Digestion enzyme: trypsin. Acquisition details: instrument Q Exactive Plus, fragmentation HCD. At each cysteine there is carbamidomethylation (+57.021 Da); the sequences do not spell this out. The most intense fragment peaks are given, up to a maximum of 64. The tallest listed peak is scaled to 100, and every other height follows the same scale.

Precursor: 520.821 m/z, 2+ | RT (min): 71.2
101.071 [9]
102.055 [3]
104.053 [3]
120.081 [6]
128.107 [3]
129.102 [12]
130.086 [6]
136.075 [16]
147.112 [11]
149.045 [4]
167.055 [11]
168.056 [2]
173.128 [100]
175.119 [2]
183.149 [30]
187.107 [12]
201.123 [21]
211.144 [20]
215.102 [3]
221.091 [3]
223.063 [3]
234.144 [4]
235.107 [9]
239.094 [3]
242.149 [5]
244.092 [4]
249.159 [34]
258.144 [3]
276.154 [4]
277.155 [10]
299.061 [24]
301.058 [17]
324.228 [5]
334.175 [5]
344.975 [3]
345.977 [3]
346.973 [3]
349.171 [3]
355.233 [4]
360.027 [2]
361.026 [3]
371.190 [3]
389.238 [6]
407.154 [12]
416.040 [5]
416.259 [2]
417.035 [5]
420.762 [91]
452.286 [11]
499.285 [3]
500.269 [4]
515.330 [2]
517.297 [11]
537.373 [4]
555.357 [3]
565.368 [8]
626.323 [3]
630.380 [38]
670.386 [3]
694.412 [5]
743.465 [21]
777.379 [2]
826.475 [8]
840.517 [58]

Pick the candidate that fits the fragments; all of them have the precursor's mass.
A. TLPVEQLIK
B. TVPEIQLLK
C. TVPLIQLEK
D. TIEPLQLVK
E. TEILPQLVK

Option C. The b and y ion matches total 2 for A, 5 for B, 9 for C, 1 for D and 1 for E.

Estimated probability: 99%
Labelled peaks: a2 = 173.128; y7²⁺ = 420.762; y7 = 840.517; y5 = 630.380; PL-CO internal = 183.149; y6 = 743.465; b2 = 201.123; PL internal = 211.144; y1-H2O = 129.102; PLIQ internal = 452.286; y4 = 517.297; y1 = 147.112; Imm-Q = 101.071; PLIQL internal = 565.368; y3 = 389.238; y1-NH3 = 130.086; PLIQLE internal = 694.412; IQ internal = 242.149; PLI internal = 324.228; y2 = 276.154; y4-NH3 = 500.269; LIQ internal = 355.233; Imm-E = 102.055; y2-H2O = 258.144; y4-H2O = 499.285; QLE internal = 371.190